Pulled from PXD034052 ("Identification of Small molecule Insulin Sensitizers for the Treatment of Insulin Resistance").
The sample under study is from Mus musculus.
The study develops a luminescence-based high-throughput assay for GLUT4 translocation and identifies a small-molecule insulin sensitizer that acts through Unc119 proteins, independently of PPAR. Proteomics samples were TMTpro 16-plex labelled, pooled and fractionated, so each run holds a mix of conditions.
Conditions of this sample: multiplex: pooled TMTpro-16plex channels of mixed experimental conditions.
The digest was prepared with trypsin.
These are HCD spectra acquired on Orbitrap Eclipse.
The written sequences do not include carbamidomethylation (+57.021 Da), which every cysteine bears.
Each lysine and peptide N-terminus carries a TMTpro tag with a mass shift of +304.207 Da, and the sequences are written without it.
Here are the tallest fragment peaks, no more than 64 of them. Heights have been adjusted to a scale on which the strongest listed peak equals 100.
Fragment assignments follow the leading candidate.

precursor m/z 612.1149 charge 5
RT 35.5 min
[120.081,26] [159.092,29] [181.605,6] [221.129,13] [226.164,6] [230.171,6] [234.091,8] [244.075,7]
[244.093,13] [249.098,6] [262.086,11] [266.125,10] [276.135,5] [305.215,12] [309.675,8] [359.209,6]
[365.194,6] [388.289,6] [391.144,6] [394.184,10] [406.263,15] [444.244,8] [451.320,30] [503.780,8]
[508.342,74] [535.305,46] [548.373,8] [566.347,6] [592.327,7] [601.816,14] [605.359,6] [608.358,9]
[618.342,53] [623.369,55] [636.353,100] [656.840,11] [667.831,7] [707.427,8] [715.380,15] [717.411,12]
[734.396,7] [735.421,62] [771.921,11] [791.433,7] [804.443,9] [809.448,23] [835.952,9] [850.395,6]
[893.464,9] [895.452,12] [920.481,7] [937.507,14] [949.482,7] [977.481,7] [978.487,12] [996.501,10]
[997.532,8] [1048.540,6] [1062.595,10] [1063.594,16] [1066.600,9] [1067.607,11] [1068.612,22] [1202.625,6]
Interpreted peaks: 451.32 -> y1 +K; 226.16 -> y1^2; 508.34 -> y2 +G; 623.37 -> y3 +D; 809.45 -> y4 +W; 937.51 -> y5 +Q; 1202.63 -> y7 +HQ; 601.82 -> y7^2; 715.38 -> y9^2 +VQ; 771.92 -> y10^2 +L; 835.95 -> y12^2 +GA; 893.46 -> y13^2 +D; 406.26 -> b1 +T; 535.31 -> b2 +E; 636.35 -> b3 +T; 735.42 -> b4 +V; 895.45 -> b5 +C; 996.50 -> b6 +T; 605.36 -> y3-H2O; 791.43 -> y4-H2O; 920.48 -> y5-NH3; 1048.54 -> y6-NH3; 656.84 -> y8-H2O^2; 618.34 -> b3-H2O; 717.41 -> b4-H2O; 978.49 -> b6-H2O; 608.36 -> a3; 707.43 -> a4; 234.09 -> internal CT-CO; 244.08 -> internal CT-H2O; 244.09 -> internal QD; 262.09 -> internal CT; 266.13 -> internal QH; 276.14 -> internal FQ; 365.19 -> internal VQH; 394.18 -> internal QHQ; 120.08 -> imm F; 159.09 -> imm W; 305.22 -> whole tag
Peptide: TETVCTFQDGALVQHQQWDGK [99%]
PTMs: only the fixed ones
Monoisotopic mass: 3055.5319 Da
Protein match: Fatty acid-binding protein 5 (Fabp5, Q05816)
Organism: Mus musculus
Observed mass: 3055.538 Da
Order not fixed by the main ion series: F7-Q8, G10-A11, V13-Q14, H15-Q16